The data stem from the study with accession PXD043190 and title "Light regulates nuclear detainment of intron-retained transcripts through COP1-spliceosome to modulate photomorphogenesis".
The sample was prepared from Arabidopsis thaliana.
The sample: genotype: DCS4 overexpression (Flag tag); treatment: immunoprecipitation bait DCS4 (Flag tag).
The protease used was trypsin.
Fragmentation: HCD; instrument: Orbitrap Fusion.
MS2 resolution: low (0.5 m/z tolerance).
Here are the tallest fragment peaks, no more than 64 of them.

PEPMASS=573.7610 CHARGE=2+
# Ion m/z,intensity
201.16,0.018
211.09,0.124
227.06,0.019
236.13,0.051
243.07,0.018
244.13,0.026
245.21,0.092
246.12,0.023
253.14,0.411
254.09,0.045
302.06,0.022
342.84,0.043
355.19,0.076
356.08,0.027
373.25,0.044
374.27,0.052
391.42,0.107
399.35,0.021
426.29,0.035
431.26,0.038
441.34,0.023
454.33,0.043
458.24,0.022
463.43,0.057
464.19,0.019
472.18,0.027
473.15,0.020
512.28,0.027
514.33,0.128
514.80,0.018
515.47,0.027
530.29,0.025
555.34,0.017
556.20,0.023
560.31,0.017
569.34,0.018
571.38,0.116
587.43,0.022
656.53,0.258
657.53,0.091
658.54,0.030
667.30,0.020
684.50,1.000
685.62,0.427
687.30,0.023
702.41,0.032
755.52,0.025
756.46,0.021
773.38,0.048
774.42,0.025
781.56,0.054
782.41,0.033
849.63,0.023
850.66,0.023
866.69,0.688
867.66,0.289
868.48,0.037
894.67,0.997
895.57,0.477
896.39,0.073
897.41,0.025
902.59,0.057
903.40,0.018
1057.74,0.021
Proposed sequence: EDQVDDAELL
Match confidence: almost certain, 99%
Other contenders: none found
PTMs: none | Molecular formula: C47H75N11O22 | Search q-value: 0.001 | Precursor neutral mass: 1145.507 Da | Termini: one end was not made by the enzyme | Order not fixed by the main ion series: E1-D2, E8-L10
Ion assignments:
| m/z | ion |
|---|---|
| 245.21 | b2 or y2 |
| 355.19 | b3-H2O |
| 902.59 | y8 |
| 374.27 | y3 |
| 773.38 | b7 |
| 373.25 | b3 |
| 454.33 | b4-H2O |
| 702.41 | b6 |
| 472.18 | b4 |
| 356.08 | b3-H2O M+1 |
| 587.43 | b5 |
| 903.40 | y8 M+1 |
| 569.34 | b5-H2O |